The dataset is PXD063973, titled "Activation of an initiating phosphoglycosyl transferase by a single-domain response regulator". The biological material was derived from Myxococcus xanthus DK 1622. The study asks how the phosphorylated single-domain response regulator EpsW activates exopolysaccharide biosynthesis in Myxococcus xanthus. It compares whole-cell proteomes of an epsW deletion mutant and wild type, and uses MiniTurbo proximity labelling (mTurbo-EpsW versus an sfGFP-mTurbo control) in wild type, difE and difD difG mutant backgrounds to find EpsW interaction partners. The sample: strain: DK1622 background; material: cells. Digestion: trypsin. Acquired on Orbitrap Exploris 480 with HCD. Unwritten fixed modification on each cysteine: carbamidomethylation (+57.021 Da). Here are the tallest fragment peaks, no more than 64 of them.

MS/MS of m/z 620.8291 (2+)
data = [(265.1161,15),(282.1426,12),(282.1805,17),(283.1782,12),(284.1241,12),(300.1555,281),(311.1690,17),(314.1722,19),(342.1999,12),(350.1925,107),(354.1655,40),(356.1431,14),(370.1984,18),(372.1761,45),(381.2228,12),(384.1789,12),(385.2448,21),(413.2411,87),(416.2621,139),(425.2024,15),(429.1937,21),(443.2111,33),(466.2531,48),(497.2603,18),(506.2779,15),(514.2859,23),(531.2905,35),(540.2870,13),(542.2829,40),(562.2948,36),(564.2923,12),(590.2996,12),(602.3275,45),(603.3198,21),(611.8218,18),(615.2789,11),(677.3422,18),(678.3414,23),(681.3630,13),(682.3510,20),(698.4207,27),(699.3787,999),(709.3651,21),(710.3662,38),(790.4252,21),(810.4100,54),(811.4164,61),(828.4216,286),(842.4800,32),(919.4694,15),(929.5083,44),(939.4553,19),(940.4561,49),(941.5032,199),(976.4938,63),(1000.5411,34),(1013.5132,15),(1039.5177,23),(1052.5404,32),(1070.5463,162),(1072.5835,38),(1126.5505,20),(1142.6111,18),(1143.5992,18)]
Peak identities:
| m/z | ion |
|---|---|
| 282.14 | b3-H2O |
| 284.12 | int PAD |
| 300.16 | b3 |
| 342.20 | int VEL |
| 350.19 | y7²⁺ |
| 354.17 | int ELE-H2O |
| 372.18 | int ELE |
| 385.24 | a4 |
| 413.24 | b4 |
| 416.26 | y4 |
| 514.29 | a5 |
| 531.29 | y5 |
| 542.28 | b5 |
| 602.33 | y6 |
| 611.82 | parent-H2O²⁺ |
| 681.36 | y7-H2O |
| 682.35 | y7-NH3 |
| 699.38 | y7 |
| 710.37 | b7 |
| 810.41 | y8-H2O |
| 828.42 | y8 |
| 941.50 | y9 |
| 1052.54 | y10-H2O |
| 1070.55 | y10 |
Likeliest peptide: AVELEPADGLAR (almost certain, 99%)
Mods: none; Chemical formula: C53H89N15O19; Calculated mass: 1239.6459 Da; Error: -1.8 ppm; Share of listed intensity explained: 74%; Observed mass: 1239.644 Da; Order taken from the database: A1-V2, G9-R12